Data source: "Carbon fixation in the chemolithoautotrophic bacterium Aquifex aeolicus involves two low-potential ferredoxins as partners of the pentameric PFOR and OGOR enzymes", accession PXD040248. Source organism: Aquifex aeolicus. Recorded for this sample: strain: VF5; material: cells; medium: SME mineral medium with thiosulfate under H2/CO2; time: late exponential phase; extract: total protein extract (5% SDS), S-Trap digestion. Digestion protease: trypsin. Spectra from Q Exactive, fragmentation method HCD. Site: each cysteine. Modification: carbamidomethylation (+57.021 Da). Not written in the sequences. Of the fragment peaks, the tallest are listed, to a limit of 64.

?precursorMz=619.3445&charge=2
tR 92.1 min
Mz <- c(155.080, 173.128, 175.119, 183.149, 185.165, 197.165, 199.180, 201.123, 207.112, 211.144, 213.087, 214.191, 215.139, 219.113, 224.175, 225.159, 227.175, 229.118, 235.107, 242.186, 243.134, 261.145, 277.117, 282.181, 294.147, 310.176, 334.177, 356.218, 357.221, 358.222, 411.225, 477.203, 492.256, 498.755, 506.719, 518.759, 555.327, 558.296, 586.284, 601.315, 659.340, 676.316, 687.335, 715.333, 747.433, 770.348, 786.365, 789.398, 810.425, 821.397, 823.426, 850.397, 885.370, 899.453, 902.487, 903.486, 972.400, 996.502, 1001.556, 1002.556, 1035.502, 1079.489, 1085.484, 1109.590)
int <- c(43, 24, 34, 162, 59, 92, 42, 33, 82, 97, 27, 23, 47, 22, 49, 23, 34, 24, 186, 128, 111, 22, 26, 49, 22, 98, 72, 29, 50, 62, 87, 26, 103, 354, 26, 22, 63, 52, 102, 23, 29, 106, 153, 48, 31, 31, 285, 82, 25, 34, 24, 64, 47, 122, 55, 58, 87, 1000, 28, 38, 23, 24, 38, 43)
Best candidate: KIPLAEFEYK
How sure: very high, 99%
Runners-up: none close
Theoretical neutral mass: 1236.6754 Da | Share of listed intensity explained: 56% | From protein: Type 2 topoisomerase subunit A (gyrA, O67108) | Protein positions: 587-596 | Protein's organism: Aquifex aeolicus
Marked peaks: [(183.149, "int(IP-CO)"), (211.144, "int(IP)"), (214.191, "a2+"), (224.175, "b2-H2O+"), (225.159, "b2-NH3+"), (242.186, "b2+"), (277.117, "int(EF)"), (282.181, "int(PLA)"), (310.176, "y2+"), (411.225, "int(PLAE)"), (498.755, "y8++"), (586.284, "y4+"), (687.335, "int(PLAEFE)"), (715.333, "y5+"), (786.365, "y6+"), (899.453, "y7+"), (996.502, "y8+"), (1109.590, "y9+")]
Probable second peptide in the scan: YAVIIGEDEVK (2+), giving b2+ 235.107, b3+ 334.177, y6+ 676.316, y7+ 789.398, y8+ 902.487, y9+ 1001.556